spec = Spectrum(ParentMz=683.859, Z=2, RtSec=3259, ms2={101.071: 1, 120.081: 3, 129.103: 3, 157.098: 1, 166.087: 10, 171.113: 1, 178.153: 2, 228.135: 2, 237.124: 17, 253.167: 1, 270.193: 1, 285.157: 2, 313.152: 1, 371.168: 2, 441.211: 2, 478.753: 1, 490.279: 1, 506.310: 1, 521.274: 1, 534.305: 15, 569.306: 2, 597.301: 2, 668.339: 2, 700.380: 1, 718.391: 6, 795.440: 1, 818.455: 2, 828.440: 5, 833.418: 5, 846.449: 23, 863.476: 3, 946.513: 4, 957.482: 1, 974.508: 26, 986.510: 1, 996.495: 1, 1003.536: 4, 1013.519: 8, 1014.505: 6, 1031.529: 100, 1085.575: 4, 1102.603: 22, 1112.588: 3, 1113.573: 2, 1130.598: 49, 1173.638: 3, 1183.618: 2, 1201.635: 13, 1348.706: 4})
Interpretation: IRYTPSQQGVAF [99%]
Share of listed intensity explained: 94% | Cleavages seen: 8 of 11 | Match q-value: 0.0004 | Residues whose order the peaks leave open: I1-R2, Y3-T4, P5-S6
Fragment annotation: y1 = 166.09, y2 = 237.12, y5 = 521.27, y8 = 833.42, b2 = 270.19, b4 = 534.31, b6 = 718.39, b7 = 846.45, b8 = 974.51, b9 = 1031.53, b10 = 1130.60, b11 = 1201.64, b2-NH3 = 253.17, b6-H2O = 700.38, b7-H2O = 828.44, b8-NH3 = 957.48, b8-H2O++ = 478.75, b9-H2O = 1013.52, b9-NH3 = 1014.51, b10-H2O = 1112.59, b10-NH3 = 1113.57, b11-H2O = 1183.62, a4 = 506.31, a7 = 818.46, a8 = 946.51, a9 = 1003.54, a10 = 1102.60, a11 = 1173.64, internal GV-CO = 129.10, internal GV = 157.10, internal VA = 171.11, internal GVA = 228.14, internal QGV = 285.16, internal PSQ = 313.15, internal PSQQ = 441.21, internal PSQQGV = 597.30, immonium Q = 101.07, immonium F = 120.08

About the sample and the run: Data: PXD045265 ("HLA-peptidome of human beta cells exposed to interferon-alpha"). Organism(s): Homo sapiens. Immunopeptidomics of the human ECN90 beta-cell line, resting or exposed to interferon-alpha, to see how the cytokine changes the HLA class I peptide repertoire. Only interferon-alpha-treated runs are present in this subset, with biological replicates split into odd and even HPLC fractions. The sample: strain: ECN90 beta-cell line; material: pancreatic beta cells; treatment: interferon-alpha; fraction: even HPLC fractions pool. Data were acquired on peptides that had not been treated with a protease. The spectra were recorded on Q Exactive HF.